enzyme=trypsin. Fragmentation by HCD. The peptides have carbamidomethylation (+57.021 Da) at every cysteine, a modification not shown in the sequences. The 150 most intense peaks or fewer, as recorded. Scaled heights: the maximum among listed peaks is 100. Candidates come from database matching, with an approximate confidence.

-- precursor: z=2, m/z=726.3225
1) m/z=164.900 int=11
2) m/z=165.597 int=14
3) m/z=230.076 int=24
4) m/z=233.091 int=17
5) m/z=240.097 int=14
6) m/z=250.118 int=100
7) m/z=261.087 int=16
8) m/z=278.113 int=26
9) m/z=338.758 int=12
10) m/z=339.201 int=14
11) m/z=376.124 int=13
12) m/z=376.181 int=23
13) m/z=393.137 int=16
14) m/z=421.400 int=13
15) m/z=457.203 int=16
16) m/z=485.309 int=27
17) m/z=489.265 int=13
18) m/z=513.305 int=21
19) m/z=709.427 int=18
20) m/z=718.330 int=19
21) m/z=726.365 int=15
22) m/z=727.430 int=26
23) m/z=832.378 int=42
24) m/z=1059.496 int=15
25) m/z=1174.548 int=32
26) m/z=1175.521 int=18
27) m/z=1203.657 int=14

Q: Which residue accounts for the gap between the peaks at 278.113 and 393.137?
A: The two peaks differ by 115.024; this matches aspartate (D), residue mass 115.027.

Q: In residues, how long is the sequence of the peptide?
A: It contains 12 residues.

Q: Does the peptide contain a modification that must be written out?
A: No.

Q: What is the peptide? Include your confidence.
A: NYDNINDNINDK
Est. probability: 99%
Competing matches: none in contention

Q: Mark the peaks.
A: 250.118 is a(2) | 832.378 is y(7) | 1174.548 is y(10) | 278.113 is b(2) | 230.076 is internal DN | 376.181 is y(3) | 718.330 is y(6) | 261.087 is b(2)-NH3 | 457.203 is internal DNIN | 393.137 is b(3) | 1059.496 is y(9) | 489.265 is y(4)

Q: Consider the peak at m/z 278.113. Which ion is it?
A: The annotation at m/z 278.113 is b(2), which stands for the first 2 residues (NY), charge 1+.

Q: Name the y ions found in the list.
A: y3, y4, y6, y7, y9 and y10.

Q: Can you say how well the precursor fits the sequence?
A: Error in ppm: -1.4 (calculated m/z 726.3235).